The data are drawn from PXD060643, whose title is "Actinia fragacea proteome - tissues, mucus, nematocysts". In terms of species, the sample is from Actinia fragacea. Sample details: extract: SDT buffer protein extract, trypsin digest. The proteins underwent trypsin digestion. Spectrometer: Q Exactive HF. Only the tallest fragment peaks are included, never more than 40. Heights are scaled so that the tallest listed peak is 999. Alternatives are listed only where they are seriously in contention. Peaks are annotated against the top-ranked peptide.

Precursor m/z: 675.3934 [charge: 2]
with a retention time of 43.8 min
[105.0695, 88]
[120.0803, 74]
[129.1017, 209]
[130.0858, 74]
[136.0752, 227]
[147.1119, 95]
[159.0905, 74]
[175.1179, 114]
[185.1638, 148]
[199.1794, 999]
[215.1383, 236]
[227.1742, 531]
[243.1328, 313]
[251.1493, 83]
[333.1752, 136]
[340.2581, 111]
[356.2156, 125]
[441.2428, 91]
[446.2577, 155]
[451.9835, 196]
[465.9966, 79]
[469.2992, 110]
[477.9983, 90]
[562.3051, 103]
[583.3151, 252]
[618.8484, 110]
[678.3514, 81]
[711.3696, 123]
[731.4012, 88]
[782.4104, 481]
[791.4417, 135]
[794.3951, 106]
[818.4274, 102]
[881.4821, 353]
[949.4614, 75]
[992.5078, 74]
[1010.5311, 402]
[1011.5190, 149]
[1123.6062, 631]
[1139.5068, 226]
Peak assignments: 147.1119 (y1 +K), 333.1752 (y3 +GE), 446.2577 (y4 +L), 583.3151 (y5 +H), 711.3696 (y6 +Q), 782.4104 (y7 +A), 881.4821 (y8 +V), 441.2428 (y8^2+), 1123.6062 (y10 +LE), 562.3051 (y10^2+), 618.8484 (y11^2+ +I), 227.1742 (b2 +LI), 340.2581 (b3 +L), 469.2992 (b4 +E), 129.1017 (y1-H2O), 130.0858 (y1-NH3), 992.5078 (y9-H2O), 199.1794 (a2), 215.1383 (internal LE-CO), 243.1328 (internal LE), 251.1493 (internal HL), 356.2156 (internal ILE)
Likeliest peptide: LILEVAQHLGEK
Estimated confidence: 99%
Formula: C61H104N16O18 | Calculated monoisotopic mass: 1348.7715 Da | Mass error: +0.6 ppm | Matched intensity: 69% | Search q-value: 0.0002 | Source protein: ATP synthase subunit beta (LOC116305101, A0A6P8IV21)